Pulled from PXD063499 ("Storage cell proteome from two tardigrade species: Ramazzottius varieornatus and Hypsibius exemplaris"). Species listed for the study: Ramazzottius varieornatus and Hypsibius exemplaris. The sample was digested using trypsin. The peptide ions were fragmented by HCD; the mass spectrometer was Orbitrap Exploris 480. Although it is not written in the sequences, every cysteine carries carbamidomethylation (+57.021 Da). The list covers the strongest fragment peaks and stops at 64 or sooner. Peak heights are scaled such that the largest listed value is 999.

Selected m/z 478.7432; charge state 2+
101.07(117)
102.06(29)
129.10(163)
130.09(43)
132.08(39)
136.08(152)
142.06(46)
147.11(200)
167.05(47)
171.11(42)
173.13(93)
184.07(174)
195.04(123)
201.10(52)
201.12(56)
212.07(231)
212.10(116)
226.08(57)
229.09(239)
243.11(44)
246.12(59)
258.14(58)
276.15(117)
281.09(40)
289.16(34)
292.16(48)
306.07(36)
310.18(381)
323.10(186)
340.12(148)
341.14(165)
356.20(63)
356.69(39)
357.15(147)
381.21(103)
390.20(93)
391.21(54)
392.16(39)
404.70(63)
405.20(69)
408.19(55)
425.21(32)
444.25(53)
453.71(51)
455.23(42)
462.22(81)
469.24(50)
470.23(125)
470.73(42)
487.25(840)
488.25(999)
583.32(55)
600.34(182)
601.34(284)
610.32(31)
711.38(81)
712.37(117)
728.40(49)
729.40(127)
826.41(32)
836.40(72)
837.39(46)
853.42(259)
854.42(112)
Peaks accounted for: 147.11 is y1+; 276.15 is y2+; 390.20 is y3+; 487.25 is y4+; 600.34 is y5+; 728.40 is y6+; 229.09 is b2+; 357.15 is b3+; 470.23 is b4+; 129.10 is y1-H2O+; 130.09 is y1-NH3+; 258.14 is y2-H2O+; 469.24 is y4-H2O+; 212.07 is b2-NH3+; 340.12 is b3-NH3+; 201.10 is a2+; 341.14 is internal-PNE; 101.07 is immonium Q; 102.06 is immonium E
Suggested sequence: NNQLPNEK
Match confidence: 0.99
Elemental formula: C39H65N13O15; Calculated mass: 955.4723 Da; Share of listed intensity explained: 39%; Cleavages seen: 6 of 7; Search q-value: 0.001; Protein match: Di-N-acetylchitobiase (RvY_18422-1, A0A1D1W5P0); Organism: Ramazzottius varieornatus; Stretches of unproven order: none